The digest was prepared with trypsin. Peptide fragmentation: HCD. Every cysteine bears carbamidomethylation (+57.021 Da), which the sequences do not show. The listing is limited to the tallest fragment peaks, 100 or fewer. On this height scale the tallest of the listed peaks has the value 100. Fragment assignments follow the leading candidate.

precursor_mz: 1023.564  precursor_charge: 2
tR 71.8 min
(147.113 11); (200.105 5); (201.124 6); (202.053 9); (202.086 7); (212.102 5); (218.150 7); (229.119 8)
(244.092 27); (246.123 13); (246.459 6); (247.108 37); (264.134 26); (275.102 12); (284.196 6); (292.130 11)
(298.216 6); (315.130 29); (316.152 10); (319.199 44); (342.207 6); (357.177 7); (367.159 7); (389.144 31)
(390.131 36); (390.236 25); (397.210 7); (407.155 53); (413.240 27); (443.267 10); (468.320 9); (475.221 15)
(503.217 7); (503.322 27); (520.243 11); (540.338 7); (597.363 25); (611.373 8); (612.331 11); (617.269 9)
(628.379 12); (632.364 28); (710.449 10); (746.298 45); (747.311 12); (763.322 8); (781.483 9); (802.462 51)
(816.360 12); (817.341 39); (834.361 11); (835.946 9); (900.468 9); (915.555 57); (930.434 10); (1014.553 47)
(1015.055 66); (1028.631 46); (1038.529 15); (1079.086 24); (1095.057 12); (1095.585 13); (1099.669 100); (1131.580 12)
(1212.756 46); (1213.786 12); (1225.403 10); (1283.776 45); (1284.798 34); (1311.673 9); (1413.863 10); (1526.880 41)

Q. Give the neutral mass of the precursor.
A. It comes to 2045.113 Da, via (m/z − 1.00728) × 2.

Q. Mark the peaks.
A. 147.113 -> y1 | 201.124 -> y2-NH3 | 218.150 -> y2 | 229.119 -> int(DI) | 244.092 -> int(NE) | 264.134 -> a2 | 275.102 -> b2-NH3 | 284.196 -> int(LK(ac)) | 292.130 -> b2 | 315.130 -> int(NEA) | 319.199 -> y3 | 357.177 -> int(INE) | 389.144 -> b3-H2O | 390.131 -> b3-NH3 | 390.236 -> y4 | 407.155 -> b3 | 413.240 -> int(LK(ac)E) | 468.320 -> int(ALLK(ac)) | 503.217 -> b4-NH3 | 503.322 -> y5 | 520.243 -> b4 | 632.364 -> y6 | 746.298 -> b6-NH3 | 763.322 -> b6 | 802.462 -> y7 | 816.360 -> b7-H2O | 817.341 -> b7-NH3 | 834.361 -> b7 | 915.555 -> y8 | 930.434 -> b8-NH3 | 1014.553 -> prec-H2O(2+) | 1015.055 -> prec-NH3(2+) | 1028.631 -> y9 | 1099.669 -> y10 | 1131.580 -> b10 | 1212.756 -> y11 | 1283.776 -> y12 | 1526.880 -> y14

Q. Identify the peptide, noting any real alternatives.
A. QYDINEAIALLK(ac)ELATAK
Confidence in the match: fairly confident
Could also be: none

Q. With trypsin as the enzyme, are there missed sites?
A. No missed cleavages.